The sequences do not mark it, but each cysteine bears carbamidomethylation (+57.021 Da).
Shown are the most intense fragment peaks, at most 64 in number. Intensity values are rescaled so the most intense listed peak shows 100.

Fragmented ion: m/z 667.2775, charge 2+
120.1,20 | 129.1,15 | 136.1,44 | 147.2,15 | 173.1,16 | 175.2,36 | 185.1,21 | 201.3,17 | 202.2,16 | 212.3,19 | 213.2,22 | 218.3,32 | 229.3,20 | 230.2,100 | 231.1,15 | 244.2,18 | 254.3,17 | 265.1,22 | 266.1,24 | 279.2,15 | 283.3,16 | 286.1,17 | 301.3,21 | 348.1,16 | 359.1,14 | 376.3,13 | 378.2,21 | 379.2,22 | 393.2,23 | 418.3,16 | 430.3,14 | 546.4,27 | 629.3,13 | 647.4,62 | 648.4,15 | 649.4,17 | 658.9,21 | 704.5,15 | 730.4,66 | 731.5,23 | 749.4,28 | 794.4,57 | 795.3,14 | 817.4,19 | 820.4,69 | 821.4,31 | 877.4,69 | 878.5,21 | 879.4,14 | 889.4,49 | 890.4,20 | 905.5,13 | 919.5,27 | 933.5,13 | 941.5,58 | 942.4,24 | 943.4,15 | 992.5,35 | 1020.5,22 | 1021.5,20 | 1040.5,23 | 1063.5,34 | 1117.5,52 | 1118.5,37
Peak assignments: 175.2 is y1; 418.3 is y3; 546.4 is y4; 647.4 is y5; 794.4 is y6; 941.5 is y7; 230.2 is b2; 393.2 is b3; 213.2 is b2-NH3; 376.3 is b3-NH3; 120.1 is imm(F); 136.1 is imm(Y); 648.4 is y5 M+1; 795.3 is y6 M+1; 942.4 is y7 M+1
Sequence: DNYFM[Oxidation]TQNER
Estimated probability: 99%
Mass error: -0.0 ppm
Residues whose order the peaks leave open: D1-N2, N8-E9

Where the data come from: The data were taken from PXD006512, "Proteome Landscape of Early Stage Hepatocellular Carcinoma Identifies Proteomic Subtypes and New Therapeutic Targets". Biological source: Homo sapiens. Enzyme used for proteolysis: trypsin. The mass spectrometer used was Orbitrap Fusion, with HCD as the fragmentation method. Expect fragment mass errors of up to 0.5 m/z.